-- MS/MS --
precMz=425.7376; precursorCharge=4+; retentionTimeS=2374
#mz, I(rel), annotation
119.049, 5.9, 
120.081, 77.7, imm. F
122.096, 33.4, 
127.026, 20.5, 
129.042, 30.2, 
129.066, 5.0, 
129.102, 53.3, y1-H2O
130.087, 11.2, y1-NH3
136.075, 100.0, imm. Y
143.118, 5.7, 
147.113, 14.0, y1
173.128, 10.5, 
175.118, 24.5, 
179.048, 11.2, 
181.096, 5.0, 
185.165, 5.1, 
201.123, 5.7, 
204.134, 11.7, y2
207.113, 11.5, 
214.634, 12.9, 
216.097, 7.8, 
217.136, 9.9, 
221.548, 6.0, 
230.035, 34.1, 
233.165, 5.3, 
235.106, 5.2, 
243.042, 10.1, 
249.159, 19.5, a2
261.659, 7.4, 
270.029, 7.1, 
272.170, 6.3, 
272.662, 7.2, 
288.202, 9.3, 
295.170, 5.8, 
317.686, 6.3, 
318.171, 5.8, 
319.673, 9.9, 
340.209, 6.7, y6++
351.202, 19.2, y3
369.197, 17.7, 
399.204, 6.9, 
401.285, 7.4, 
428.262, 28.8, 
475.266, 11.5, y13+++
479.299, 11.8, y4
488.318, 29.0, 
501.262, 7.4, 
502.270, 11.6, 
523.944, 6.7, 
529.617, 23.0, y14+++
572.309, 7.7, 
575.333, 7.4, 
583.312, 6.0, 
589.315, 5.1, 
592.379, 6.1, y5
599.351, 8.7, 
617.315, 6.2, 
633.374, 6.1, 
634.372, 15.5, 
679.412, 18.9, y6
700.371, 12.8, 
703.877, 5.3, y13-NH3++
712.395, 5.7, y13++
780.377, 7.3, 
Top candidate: IYQRAFGGQSLKFGK (confidence 99%)
Intensity explained: 43%; Bond coverage: 8 of 14; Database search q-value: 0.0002; Organism: Homo sapiens; Precursor neutral mass: 1698.921 Da

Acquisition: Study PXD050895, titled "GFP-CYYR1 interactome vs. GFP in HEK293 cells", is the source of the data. Sample: Homo sapiens. Conditions of this sample: strain: HEK293; material: cell lysate; extract: GFP-Trap affinity pull-down. The protease used was trypsin. Tandem mass spectra were obtained on Q Exactive HF-X by means of HCD fragmentation.